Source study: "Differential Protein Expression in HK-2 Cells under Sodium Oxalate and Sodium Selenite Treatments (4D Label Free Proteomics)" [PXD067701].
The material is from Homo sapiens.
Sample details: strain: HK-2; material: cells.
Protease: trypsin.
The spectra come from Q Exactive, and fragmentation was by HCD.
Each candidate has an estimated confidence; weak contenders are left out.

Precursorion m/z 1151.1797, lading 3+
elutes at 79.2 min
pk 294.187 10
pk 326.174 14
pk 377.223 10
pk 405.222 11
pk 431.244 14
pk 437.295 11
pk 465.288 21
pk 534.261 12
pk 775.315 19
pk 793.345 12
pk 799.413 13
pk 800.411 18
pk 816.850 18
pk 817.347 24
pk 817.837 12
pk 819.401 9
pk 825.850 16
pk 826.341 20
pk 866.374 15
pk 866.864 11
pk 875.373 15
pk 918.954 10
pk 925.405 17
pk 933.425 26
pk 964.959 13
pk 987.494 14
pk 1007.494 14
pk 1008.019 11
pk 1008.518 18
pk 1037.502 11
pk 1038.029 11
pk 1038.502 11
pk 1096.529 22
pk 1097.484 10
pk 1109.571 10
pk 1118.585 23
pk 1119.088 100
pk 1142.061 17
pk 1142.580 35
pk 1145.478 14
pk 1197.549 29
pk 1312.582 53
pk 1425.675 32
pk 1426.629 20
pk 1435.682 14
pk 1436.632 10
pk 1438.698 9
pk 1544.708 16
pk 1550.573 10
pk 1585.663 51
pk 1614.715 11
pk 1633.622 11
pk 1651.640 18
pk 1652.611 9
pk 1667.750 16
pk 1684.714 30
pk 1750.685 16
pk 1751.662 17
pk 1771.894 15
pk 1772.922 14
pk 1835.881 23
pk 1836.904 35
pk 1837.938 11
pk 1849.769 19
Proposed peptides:
* QPPVEEEDEHFDDTVVC[Carbamidomethyl]LDTYNC[Carbamidomethyl]DLHFK (90%)
PTMs: carbamidomethylation on C17 and carbamidomethylation on C23
Chemical formula: C149H215N37O54S2
Calculated monoisotopic mass: 3450.4657 Da
Mass error: +14.9 ppm
Explained intensity: 41%
From protein: Heterogeneous nuclear ribonucleoprotein U (HNRNPU, Q00839)
Species: Homo sapiens
Observed mass: 3450.517 Da
Cleavage: one end was not made by the enzyme
Order taken from the database: Q1-V15, T20-Y21, C23-L25, F27-K28
Interpreted peaks: y2 (294.19), int PVE (326.17), b4-NH3 (405.22), y3 (431.24), b5-NH3 (534.26), b13-H2O 2+ (775.32), y12 2+ (793.35), y6 (819.40), b14-H2O 2+ (825.85), b14-NH3 2+ (826.34), b15-H2O 2+ (875.37), b16-NH3 2+ (925.41), y7 (933.43), precursor-NH3 3+ (1145.48), y9 (1197.55), y10 (1312.58), y11 (1425.68), b13-NH3 (1550.57), y12 (1585.66), b14-NH3 (1651.64), y13-NH3 (1667.75), y13 (1684.71), b15-NH3 (1750.69), b16-NH3 (1849.77)